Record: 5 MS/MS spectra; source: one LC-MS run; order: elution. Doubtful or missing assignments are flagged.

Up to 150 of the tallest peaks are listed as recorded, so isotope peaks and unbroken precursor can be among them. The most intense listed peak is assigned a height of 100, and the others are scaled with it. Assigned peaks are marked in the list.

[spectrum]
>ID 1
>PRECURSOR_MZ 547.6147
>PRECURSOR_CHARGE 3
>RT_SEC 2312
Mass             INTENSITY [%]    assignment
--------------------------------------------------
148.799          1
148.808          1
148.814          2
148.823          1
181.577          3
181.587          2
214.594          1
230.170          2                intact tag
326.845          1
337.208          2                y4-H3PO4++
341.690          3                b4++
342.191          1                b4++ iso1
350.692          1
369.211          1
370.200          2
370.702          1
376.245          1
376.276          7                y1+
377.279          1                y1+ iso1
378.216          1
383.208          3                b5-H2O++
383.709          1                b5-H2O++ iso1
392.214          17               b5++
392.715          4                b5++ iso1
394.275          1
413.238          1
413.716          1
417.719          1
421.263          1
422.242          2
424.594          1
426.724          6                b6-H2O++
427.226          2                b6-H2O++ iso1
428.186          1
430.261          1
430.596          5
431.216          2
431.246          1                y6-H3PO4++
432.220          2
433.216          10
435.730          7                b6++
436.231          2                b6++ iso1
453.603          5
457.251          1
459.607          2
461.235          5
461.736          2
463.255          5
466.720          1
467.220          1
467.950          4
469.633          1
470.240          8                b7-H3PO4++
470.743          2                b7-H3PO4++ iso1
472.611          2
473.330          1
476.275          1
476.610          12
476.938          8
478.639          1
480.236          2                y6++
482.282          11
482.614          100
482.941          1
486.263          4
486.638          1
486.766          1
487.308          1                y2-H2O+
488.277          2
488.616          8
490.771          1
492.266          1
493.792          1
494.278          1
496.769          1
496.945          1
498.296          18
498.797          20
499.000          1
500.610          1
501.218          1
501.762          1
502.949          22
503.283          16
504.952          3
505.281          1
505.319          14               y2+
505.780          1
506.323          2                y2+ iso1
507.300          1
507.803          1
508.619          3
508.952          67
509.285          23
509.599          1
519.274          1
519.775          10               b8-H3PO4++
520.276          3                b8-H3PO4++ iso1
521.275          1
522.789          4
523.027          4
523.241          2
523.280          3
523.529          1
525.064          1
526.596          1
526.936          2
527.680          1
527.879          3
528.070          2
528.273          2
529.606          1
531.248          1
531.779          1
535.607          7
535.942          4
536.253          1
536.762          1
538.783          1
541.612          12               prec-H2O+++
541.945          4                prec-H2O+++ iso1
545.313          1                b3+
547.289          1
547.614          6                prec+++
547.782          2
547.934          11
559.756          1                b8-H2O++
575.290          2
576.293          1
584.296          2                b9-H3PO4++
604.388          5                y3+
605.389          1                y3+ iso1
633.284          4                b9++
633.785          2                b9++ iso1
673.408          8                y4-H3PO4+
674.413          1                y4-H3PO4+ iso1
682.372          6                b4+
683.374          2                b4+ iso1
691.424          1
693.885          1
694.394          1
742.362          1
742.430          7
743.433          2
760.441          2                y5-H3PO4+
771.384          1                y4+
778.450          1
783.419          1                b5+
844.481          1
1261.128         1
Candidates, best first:
- [TMT6plex]-SLDHTSS[Phospho]VEK[TMT6plex] 0.90
- [TMT6plex]-SLDHTS[Phospho]SVEK[TMT6plex] 0.05
These differ only in where the modification sits.
Modifications: a TMT 6/10/11-plex tag on the N-terminus, phosphorylation on S7 and a TMT 6/10/11-plex tag on K10; Molecular formula: C61[13C]8H116N15[15N]2O26P; Calculated mass: 1639.8224 Da; Share of listed intensity explained: 25%; Species: Plasmodium falciparum

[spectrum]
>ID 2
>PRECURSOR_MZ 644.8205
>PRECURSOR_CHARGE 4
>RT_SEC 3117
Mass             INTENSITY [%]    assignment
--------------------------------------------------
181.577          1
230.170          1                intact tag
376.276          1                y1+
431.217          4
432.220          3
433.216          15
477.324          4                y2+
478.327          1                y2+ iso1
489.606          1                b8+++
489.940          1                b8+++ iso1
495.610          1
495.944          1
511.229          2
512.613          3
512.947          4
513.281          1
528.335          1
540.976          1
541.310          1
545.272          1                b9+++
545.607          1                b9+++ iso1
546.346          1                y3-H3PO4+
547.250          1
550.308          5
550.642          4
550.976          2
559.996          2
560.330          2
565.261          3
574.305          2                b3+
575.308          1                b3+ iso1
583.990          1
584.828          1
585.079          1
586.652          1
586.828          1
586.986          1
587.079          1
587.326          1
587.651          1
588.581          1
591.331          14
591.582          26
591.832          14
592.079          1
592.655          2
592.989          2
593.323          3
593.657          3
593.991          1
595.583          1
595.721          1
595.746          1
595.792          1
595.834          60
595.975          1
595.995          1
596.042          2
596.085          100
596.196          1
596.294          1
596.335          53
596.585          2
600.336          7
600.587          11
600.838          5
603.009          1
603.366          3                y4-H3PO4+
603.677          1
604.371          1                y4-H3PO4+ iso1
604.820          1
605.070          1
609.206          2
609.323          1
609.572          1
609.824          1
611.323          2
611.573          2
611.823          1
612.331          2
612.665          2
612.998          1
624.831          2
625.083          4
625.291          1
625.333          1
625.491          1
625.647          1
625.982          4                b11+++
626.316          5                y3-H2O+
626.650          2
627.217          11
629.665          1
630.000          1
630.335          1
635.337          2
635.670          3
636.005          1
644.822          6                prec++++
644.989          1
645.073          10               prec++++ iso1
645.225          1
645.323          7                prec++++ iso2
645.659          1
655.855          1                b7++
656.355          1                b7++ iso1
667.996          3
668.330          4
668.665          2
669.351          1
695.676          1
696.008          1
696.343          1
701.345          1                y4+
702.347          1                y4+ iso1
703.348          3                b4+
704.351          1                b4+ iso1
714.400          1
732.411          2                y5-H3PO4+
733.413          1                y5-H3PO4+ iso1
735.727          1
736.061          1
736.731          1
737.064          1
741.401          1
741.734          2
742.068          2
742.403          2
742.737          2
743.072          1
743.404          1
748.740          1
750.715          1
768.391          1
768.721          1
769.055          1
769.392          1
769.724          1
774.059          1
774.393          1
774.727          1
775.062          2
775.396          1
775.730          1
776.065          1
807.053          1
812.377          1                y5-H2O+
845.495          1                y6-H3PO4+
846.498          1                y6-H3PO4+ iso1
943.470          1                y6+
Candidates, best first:
- [TMT6plex]-TNEESYK[TMT6plex]RS[Phospho]IEGS[Phospho]TK[TMT6plex] 0.40
- [TMT6plex]-TNEES[Phospho]YK[TMT6plex]RSIEGS[Phospho]TK[TMT6plex] 0.35
- [TMT6plex]-TNEES[Phospho]YK[TMT6plex]RS[Phospho]IEGSTK[TMT6plex] 0.05
These differ only in where the modification sits.

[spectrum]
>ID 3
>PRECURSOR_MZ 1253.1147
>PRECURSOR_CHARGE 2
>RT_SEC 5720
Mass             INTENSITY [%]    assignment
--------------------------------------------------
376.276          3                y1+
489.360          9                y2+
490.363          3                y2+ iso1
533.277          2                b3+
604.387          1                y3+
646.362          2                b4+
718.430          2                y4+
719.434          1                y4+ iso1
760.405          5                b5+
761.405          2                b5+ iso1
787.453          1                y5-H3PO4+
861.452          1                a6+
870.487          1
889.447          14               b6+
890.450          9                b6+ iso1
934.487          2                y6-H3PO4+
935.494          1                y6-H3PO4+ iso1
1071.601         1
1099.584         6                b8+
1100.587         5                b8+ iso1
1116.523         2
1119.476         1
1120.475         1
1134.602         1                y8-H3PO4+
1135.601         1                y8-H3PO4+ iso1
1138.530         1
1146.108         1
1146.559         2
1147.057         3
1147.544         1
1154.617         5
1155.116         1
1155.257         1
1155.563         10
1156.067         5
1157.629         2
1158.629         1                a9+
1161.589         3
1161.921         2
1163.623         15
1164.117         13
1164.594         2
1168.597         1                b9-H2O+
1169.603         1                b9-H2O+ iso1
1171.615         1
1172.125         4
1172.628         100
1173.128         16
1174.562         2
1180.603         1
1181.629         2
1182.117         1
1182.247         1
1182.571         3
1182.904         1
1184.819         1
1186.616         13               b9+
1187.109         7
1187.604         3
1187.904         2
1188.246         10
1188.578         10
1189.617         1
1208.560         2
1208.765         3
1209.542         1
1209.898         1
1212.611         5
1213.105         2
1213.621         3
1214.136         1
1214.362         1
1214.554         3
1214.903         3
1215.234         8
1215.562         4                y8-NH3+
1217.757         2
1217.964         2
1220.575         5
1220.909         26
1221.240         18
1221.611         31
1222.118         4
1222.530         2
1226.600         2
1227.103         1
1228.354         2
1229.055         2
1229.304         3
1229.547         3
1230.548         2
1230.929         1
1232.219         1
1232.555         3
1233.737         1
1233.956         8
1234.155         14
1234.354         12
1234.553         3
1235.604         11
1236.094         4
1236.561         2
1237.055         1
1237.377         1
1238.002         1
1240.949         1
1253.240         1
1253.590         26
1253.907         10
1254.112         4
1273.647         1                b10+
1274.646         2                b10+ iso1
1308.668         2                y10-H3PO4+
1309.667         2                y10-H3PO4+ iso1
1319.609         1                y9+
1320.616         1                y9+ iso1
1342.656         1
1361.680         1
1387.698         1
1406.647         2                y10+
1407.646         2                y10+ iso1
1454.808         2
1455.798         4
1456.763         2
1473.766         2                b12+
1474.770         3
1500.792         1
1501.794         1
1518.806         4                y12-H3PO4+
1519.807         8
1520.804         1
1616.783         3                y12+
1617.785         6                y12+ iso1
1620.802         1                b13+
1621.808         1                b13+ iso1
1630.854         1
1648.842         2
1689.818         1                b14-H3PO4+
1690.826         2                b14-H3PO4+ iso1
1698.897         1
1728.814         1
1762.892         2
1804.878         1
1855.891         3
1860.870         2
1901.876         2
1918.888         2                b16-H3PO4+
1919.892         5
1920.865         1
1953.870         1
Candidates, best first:
- [TMT6plex]-DSTLNEPISSSLM[Oxidation]S[Phospho]NDIK[TMT6plex] 0.98
Modifications: a TMT 6/10/11-plex tag on the N-terminus, oxidation on M13, phosphorylation on S14 and a TMT 6/10/11-plex tag on K18; Molecular formula: C96[13C]8H176N23[15N]2O41PS; Calculated mass: 2504.2123 Da; Share of listed intensity explained: 19%; Species: Plasmodium falciparum

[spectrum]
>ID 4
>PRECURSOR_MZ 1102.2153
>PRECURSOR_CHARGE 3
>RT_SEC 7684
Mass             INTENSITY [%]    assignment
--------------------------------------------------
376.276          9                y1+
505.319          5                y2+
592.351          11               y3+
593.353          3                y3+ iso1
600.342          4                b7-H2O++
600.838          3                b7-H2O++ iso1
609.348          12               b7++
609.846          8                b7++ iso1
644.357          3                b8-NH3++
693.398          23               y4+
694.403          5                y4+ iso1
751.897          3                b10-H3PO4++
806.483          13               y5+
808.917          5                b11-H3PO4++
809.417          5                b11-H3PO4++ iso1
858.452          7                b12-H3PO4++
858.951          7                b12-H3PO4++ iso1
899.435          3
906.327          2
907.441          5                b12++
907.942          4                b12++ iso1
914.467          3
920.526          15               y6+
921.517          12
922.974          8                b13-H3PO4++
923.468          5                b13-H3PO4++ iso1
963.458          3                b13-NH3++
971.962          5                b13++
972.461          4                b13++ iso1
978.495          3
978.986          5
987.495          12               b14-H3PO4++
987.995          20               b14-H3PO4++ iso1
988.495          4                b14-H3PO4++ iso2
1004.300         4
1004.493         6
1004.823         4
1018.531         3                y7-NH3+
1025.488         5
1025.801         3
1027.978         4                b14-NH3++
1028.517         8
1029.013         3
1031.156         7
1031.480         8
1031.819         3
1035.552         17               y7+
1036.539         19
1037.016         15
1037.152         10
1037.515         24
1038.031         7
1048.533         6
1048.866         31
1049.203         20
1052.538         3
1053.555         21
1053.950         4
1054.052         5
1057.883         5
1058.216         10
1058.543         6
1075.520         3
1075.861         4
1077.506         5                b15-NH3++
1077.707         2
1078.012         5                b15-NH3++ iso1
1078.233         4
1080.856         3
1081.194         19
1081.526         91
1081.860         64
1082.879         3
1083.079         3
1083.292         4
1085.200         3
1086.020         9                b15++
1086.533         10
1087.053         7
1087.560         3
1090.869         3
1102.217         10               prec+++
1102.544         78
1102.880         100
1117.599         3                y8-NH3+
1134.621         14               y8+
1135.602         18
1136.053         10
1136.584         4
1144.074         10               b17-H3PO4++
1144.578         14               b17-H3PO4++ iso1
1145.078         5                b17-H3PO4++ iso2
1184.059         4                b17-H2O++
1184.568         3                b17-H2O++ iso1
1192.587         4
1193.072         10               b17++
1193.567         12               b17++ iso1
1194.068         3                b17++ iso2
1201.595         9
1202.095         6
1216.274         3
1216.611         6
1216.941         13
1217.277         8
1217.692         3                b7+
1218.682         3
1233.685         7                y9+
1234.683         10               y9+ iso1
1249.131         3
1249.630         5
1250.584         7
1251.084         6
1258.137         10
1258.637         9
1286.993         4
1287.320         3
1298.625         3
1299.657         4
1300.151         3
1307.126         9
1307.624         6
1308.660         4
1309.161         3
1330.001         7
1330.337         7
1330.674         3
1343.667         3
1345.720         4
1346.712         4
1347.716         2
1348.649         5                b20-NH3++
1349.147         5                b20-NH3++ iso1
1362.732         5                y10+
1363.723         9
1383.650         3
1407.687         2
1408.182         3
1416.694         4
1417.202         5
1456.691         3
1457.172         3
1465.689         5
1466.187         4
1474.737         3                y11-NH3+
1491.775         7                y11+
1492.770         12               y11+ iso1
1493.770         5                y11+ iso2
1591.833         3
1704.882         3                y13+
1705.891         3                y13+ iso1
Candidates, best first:
- [TMT6plex]-K[TMT6plex]NSNTVDSS[Phospho]ENVEEVVDNLTSEK[TMT6plex] 0.55
- [TMT6plex]-K[TMT6plex]NSNTVDS[Phospho]SENVEEVVDNLTSEK[TMT6plex] 0.45
These differ only in where the modification sits.
Species: Plasmodium falciparum

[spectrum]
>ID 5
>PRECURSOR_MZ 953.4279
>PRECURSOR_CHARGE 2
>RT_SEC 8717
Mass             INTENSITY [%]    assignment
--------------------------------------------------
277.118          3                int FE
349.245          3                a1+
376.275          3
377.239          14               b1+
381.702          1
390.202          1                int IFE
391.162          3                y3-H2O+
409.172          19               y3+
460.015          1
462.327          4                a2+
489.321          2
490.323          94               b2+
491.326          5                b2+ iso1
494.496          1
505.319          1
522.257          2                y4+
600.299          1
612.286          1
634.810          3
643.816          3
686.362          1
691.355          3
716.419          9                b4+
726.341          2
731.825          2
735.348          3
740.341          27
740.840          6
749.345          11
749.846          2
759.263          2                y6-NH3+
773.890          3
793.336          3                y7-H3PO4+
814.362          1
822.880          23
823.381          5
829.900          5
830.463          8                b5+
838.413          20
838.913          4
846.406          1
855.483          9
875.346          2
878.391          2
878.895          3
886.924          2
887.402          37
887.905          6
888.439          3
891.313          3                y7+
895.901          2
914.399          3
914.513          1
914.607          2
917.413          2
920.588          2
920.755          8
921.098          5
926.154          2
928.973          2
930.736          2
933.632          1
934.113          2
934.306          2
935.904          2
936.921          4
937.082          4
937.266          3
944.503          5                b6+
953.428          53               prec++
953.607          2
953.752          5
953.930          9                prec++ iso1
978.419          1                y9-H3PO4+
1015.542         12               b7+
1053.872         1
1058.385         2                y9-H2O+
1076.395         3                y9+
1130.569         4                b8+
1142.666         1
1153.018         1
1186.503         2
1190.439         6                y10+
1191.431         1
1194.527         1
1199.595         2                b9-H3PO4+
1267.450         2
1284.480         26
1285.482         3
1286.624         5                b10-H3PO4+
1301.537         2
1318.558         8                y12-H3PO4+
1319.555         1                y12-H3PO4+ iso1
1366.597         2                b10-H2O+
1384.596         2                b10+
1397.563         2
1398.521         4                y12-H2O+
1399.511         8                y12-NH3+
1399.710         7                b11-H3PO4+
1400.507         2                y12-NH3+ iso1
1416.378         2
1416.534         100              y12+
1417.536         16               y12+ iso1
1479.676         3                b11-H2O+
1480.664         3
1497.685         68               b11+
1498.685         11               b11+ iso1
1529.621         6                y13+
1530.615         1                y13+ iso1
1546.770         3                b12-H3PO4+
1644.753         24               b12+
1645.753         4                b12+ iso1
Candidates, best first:
- [TMT6plex]-FIPENNADS[Phospho]SIFEN 0.90
- [TMT6plex]-FIPENNADSS[Phospho]IFEN 0.05
These differ only in where the modification sits.
Modifications: a TMT 6/10/11-plex tag on the N-terminus and phosphorylation on S9; Molecular formula: C78[13C]4H122N18[15N]O31P; Calculated mass: 1904.8396 Da; Share of listed intensity explained: 64%; Species: Plasmodium falciparum

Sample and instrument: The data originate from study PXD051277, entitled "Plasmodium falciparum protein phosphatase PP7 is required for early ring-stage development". The material is from Plasmodium falciparum 3D7. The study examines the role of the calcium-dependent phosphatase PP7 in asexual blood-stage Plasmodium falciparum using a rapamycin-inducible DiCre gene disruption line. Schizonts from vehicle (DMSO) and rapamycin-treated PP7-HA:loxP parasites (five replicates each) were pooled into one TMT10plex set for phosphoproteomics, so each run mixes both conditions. The sample: strain: 3D7 DiCre PP7-HA:loxP; material: schizonts (saponin-lysed parasite pellet); medium: RPMI 1640 with Albumax II in human erythrocytes; extract: SMOAC phosphopeptide enrichment, basic reversed-phase fractionation; tmt channels: vehicle (DMSO) vs rapamycin-induced PP7 disruption, 5 each; fraction: fraction 4. The proteins were cleaved with trypsin. Instrument and fragmentation method: Orbitrap Eclipse, CID.